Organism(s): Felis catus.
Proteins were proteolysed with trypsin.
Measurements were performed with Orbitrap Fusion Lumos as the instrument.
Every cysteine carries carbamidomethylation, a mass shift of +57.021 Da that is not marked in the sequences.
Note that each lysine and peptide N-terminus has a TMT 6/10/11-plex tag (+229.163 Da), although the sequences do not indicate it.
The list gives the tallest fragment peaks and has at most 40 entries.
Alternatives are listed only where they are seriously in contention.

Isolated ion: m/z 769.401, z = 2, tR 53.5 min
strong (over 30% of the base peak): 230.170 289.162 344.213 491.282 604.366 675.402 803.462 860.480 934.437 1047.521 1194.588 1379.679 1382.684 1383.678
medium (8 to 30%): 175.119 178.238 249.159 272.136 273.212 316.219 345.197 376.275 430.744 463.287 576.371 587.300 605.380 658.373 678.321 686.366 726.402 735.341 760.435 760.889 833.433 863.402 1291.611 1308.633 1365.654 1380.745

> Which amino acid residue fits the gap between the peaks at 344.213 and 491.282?
The gap comes to 147.069. The residue that fits is phenylalanine (F), residue mass 147.068.

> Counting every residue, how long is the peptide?
Its length is 11 residues.

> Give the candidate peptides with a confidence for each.
NFIAQGPYENR
Confidence in the match: secure
Lower-ranked matches: n/a

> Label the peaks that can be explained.
175.12 y1, 230.17 whole tag, 272.14 y2-17, 289.16 y2, 316.22 a1, 344.21 b1, 463.29 a2, 491.28 b2, 576.37 a3, 604.37 b3, 658.37 b4-17, 675.40 b4, 678.32 y5, 735.34 y6, 760.89 precursor-17(2+), 803.46 b5, 860.48 b6, 863.40 y7, 934.44 y8, 1047.52 y9, 1194.59 y10

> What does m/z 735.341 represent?
The peak at m/z 735.341 belongs to y6, i.e. the last 6 residues (GPYENR), charge 1+.

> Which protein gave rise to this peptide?
V-type proton ATPase subunit B, brain isoform (PGM1, A0ABI7ZMF7), residues 619 to 629.

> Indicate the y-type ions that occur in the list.
y1, y2, y5, y6, y7, y8, y9 and y10.

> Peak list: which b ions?
b1, b2, b3, b4, b5 and b6.